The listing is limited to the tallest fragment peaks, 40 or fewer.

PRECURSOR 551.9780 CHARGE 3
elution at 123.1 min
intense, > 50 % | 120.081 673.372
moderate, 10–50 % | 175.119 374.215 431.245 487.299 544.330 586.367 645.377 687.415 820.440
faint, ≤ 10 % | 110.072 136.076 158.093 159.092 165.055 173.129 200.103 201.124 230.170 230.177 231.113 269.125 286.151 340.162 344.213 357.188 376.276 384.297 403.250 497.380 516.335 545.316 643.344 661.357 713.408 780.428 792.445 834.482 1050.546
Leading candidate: [TMT6plex]-NSLEFFTVLAQR (prob. 99%)
Mods: a TMT 6/10/11-plex tag on the N-terminus | Mass error: +2.0 ppm | Matched intensity: 83% | Bond coverage: 10 of 11 | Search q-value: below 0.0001 | Protein match: Guanine nucleotide-binding protein-like 3 (GNL3, Q9BVP2) | Protein positions: 360-371 | Organism: Homo sapiens | Residues the ladder does not order: A10-Q11
Assigned peaks: 120.081: imm. F, 158.093: y(1)-NH3, 173.129: int. SL-CO, 175.119: y(1), 200.103: int. AQ, 201.124: int. SL, 230.170: intact tag, 286.151: y(2)-NH3, 344.213: b(1), 357.188: y(3)-NH3, 374.215: y(3), 403.250: a(2), 431.245: b(2), 487.299: y(4), 516.335: a(3), 544.330: b(3), 586.367: y(5), 645.377: a(4), 673.372: b(4), 687.415: y(6), 792.445: a(5), 820.440: b(5), 834.482: y(7), 1050.546: b(7)-H2O

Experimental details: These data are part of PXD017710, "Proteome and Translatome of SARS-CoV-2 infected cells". Taxon: Homo sapiens. The proteins were cleaved with trypsin. MS instrument: Q Exactive HF | fragmentation: HCD.